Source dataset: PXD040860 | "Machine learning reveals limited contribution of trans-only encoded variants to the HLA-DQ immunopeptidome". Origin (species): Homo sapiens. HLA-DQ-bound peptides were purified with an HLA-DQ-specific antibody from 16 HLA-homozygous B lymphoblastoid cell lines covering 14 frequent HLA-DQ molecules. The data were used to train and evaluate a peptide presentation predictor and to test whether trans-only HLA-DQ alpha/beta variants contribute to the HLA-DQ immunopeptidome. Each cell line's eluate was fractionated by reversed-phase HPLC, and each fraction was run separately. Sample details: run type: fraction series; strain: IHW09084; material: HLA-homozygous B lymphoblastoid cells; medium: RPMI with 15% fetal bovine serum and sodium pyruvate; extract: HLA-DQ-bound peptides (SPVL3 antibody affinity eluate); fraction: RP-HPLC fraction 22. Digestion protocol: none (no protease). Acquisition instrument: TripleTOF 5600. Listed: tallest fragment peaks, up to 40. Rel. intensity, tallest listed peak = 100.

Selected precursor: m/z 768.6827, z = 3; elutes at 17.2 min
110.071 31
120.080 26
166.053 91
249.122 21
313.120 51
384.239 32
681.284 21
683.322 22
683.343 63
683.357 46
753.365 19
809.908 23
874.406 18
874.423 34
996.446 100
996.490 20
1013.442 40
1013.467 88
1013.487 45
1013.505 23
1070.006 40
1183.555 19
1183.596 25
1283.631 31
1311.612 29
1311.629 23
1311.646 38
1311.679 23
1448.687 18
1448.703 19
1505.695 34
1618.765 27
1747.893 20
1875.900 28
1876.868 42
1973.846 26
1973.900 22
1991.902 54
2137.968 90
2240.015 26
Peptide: RNLPSDSQDLGQHGLEEDFM[+15.9949] (99%)
Mass error: +6.0 ppm | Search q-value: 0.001 | Neutral mass: 2303.026 Da
Fragment matches: 996.446 -> b18^2, 166.053 -> y1, 1013.467 -> b9, 683.343 -> b6, 1991.902 -> b18, 313.120 -> y2, 1876.868 -> b17, 1070.006 -> b19^2, 874.423 -> b16^2, 1505.695 -> b14, 384.239 -> b3, 1283.631 -> a12, 110.071 -> H immonium, 1618.765 -> b15, 120.080 -> F immonium, 809.908 -> b15^2, 1311.629 -> b12, 1973.900 -> b18-H2O, 249.122 -> y2-CH4SO, 1183.555 -> b11, 753.365 -> b14^2, 1448.687 -> b13